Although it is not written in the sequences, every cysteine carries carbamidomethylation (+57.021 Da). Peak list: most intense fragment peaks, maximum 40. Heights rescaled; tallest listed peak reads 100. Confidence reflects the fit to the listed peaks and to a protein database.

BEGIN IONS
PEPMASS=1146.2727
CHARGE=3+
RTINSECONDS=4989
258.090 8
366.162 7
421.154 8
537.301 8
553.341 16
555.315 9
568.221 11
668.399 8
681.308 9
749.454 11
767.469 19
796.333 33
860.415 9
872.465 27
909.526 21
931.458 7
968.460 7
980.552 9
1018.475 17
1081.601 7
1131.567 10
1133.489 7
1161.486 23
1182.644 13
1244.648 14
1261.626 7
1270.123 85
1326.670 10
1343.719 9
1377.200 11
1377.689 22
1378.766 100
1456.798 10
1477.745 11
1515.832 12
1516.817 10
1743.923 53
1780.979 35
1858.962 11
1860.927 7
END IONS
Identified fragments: {"internal PC": 258.090, "internal PMH": 366.162, "internal PCY": 421.154, "y5": 553.341, "internal PCYF": 568.221, "internal PCYFI": 681.308, "b8-H2O": 767.469, "internal PCYFID": 796.333, "y17^2": 872.465, "y9": 909.526, "y10": 980.552, "y11": 1081.601, "y12": 1182.644, "y23-NH3^2": 1261.626, "y23^2": 1270.123, "y24^2": 1326.670, "y25^2": 1377.200, "y14": 1378.766, "y15": 1515.832, "y17": 1743.923, "y18": 1858.962}
Likeliest peptide: VLLGTSLTIPCYFIDPMHPVTTAPSTAPLAPR [very likely]
Mods: only the fixed ones
Monoisotopic mass: 3435.7935 Da
Precursor error: +0.8 ppm
Matched intensity: 67%
Backbone bonds with an ion: 12 of 31
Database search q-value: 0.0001
Species: Homo sapiens
Order taken from the database: V1-L7, P10-I14, P16-M17, P19-V20, P24-A27, P28-R32

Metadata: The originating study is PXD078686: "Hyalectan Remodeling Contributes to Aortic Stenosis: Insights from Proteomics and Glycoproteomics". Sample source (organism): Homo sapiens. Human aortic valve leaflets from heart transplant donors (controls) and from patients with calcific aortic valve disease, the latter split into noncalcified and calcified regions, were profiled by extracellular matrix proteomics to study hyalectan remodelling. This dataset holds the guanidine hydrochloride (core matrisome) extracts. Experimental condition: material: aortic valve leaflet; extract: 4 M guanidine hydrochloride extract (core matrisome), deglycosylated. The enzyme used for digestion was trypsin. MS instrument: Q Exactive HF | fragmentation: HCD.